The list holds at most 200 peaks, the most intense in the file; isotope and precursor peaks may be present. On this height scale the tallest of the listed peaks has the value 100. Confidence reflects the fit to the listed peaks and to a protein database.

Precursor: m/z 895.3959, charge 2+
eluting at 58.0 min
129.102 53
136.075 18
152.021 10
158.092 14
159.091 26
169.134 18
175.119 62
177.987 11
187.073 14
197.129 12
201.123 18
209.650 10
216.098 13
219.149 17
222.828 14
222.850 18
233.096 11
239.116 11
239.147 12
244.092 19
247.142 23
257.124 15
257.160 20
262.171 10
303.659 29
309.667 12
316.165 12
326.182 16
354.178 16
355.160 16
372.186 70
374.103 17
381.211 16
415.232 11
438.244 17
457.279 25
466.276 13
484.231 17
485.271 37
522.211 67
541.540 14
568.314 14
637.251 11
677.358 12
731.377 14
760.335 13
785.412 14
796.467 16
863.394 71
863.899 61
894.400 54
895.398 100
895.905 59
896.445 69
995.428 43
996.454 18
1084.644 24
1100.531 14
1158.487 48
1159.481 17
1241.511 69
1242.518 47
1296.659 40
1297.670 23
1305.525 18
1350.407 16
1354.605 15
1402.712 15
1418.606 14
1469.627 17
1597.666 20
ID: no peptide assigned
Measured neutral mass: 1788.777 Da

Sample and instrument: Organisms in this study: Caenorhabditis elegans and Homo sapiens. The proteins underwent trypsin digestion. The mass spectrometer used was Q Exactive HF, with HCD as the fragmentation method.